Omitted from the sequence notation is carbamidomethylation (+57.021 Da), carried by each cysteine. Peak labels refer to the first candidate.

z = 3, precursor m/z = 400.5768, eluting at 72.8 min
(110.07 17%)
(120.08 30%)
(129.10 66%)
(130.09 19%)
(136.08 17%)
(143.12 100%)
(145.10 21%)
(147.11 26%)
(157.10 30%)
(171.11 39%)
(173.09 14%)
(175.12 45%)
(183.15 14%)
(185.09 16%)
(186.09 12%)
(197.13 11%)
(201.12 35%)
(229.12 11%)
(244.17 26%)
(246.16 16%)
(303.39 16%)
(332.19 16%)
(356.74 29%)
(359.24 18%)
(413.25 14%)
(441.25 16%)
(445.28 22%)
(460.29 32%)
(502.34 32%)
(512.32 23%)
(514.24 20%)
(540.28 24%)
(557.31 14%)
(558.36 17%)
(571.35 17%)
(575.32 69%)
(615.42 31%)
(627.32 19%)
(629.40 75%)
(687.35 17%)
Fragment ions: y1 = 175.12, y2 = 246.16, y3 = 359.24, b4 = 413.25, y4 = 460.29, b5 = 512.32, y5-H2O = 557.31, y5 = 575.32
Possible sequences:
* VKGQVLDTLAR (confidence 99%)
Elemental formula: C52H94N16O16
Calculated monoisotopic mass: 1198.7034 Da
Error: +4.3 ppm
Explained intensity: 21%
Backbone bonds with an ion: 7 of 10
From protein: Xaa-Pro aminopeptidase ApepP (ApepP, Q9VJG0)
Location: 456-466
Organism: Drosophila melanogaster
Observed mass: 1198.709 Da
Stretches of unproven order: V1-Q4

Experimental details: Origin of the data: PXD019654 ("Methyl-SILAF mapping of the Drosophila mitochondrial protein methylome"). This sample is of Drosophila melanogaster origin. Cleavage enzyme: trypsin. Note that fragmentation was by HCD.